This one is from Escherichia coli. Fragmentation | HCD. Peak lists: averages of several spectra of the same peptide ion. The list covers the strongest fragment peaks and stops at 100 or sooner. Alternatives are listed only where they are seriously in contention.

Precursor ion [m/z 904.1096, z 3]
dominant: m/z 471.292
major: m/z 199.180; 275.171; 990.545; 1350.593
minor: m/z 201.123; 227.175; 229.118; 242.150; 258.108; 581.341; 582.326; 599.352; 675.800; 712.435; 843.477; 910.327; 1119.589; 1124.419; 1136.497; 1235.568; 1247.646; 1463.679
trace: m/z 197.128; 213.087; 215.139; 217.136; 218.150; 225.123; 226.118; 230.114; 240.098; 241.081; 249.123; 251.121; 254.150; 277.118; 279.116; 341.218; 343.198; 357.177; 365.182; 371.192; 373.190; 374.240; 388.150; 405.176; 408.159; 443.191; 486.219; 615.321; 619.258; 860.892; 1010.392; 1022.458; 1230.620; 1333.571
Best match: IINGGEHADN(deam)NVDIQEFMIQPVGAK - 0.55; or IIN(deam)GGEHADNNVDIQEFMIQPVGAK - 0.35; or IINGGEHADNN(deam)VDIQEFMIQPVGAK - 0.05
Ions assigned (top candidate): {"internal-PV": 197.13, "a_2": 199.18, "y_2-NH3": 201.12, "y_2": 218.15, "internal-QP": 226.12, "b_2": 227.18, "internal-DI": 229.12, "internal-QE-CO": 230.11, "internal-QE-H2O": 240.10, "internal-IQ": 242.15, "internal-EF-CO": 249.12, "internal-FM-CO": 251.12, "internal-PVG": 254.15, "internal-QE": 258.11, "y_3": 275.17, "internal-EF": 277.12, "internal-FM": 279.12, "b_3": 341.22, "internal-DIQ": 357.18, "internal-IQE": 371.19, "internal-MIQ": 373.19, "y_4": 374.24, "internal-QEF": 405.18, "internal-EFM": 408.16, "y_5": 471.29, "internal-DIQE": 486.22, "y_6-NH3": 582.33, "y_6": 599.35, "y_11-H2O++": 615.32, "b_13++": 675.80, "y_7": 712.44, "y_8": 843.48, "b_16++": 860.89, "y_9": 990.55, "b_10": 1022.46, "y_10": 1119.59, "b_11": 1136.50, "y_11-NH3": 1230.62, "b_12": 1235.57, "y_11": 1247.65, "b_13-NH3": 1333.57, "b_13": 1350.59, "b_14": 1463.68}